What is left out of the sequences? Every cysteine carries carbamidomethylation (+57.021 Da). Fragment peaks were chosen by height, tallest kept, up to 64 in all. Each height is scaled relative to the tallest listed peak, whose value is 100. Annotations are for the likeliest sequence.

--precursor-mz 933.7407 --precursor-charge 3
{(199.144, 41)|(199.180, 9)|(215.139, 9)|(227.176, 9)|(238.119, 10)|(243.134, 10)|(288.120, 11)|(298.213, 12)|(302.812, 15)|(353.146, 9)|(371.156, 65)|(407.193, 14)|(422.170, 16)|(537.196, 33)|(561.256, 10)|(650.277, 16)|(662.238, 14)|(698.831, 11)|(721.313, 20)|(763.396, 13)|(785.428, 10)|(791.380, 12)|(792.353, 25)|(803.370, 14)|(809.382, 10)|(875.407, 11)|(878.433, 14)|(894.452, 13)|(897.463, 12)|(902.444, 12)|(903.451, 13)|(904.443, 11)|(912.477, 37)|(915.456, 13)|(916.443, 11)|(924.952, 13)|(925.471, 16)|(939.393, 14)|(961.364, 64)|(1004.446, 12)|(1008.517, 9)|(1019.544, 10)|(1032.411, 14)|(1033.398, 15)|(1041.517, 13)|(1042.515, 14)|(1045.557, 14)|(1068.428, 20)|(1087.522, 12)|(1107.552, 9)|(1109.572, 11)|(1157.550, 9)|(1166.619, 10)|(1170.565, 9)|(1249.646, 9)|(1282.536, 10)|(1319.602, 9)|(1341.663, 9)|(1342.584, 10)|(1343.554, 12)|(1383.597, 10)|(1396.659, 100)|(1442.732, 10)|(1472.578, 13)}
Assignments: 422.170 -> y3 +CDK, 537.196 -> y4 +D, 650.277 -> y5 +I, 721.313 -> y6 +A, 792.353 -> y7 +A, 939.393 -> y8 +M[Oxidation], 1068.428 -> y9 +E, 1282.536 -> y11 +DV, 1383.597 -> y12 +T, 288.120 -> b3 +ATD, 809.382 -> b8, 791.380 -> b8-H2O
Proposed peptide: ATDFFGGIFMNNTTDVEM[Oxidation]AAIDCDK
Confidence in the match: probable, 90%
Modified residues: oxidation on M18
Calculated monoisotopic mass: 2798.1874 Da
Precursor mass error: +4.6 ppm
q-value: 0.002
Protein match: SEC24 homolog D, COPII coat complex component (Sec24d, Q6NXL1)
Residues the ladder does not order: A1-D3, F4-I8, F9-T13, D15-V16, C23-K25

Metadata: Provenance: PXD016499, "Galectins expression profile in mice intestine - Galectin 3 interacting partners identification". The analysed material came from Mus musculus. Sample details: strain: C57BL/6; material: jejunum enterocytes. The peptides result from digestion with trypsin. Fragment ions were generated by HCD.